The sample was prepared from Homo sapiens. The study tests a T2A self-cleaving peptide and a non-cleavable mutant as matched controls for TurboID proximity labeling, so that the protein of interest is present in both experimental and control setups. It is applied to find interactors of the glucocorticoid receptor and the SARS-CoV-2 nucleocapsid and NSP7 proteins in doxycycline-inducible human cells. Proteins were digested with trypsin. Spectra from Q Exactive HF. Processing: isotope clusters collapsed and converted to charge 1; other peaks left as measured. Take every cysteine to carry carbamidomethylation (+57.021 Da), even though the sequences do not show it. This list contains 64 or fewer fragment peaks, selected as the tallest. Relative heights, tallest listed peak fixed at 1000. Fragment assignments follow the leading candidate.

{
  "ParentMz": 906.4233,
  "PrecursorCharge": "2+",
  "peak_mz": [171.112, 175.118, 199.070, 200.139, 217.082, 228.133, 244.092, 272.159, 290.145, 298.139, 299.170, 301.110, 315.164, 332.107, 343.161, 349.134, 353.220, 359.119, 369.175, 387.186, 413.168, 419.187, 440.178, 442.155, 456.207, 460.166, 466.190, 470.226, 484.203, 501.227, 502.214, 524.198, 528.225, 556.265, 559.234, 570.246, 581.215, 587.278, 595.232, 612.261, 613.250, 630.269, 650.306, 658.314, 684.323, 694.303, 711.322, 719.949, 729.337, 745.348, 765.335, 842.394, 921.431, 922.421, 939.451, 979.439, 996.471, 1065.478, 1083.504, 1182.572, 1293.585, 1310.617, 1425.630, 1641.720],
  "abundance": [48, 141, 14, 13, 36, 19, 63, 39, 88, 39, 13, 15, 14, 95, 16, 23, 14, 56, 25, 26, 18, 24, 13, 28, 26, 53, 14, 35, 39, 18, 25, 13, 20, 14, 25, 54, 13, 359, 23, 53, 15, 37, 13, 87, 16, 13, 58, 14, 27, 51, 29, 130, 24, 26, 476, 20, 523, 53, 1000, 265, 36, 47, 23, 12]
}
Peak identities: {"171.112": "GL internal", "175.118": "y1", "299.170": "QGL internal", "484.203": "b5-NH3", "501.227": "b5", "711.322": "b7-H2O", "729.337": "b7", "979.439": "y10-NH3", "996.471": "y10", "1083.504": "y11"}
Peptide: DSQGLLDSSLM(ox)ASGTASR
Est. probability: 0.60
Other contenders: other, 0.40
Measured neutral mass: 1810.832 Da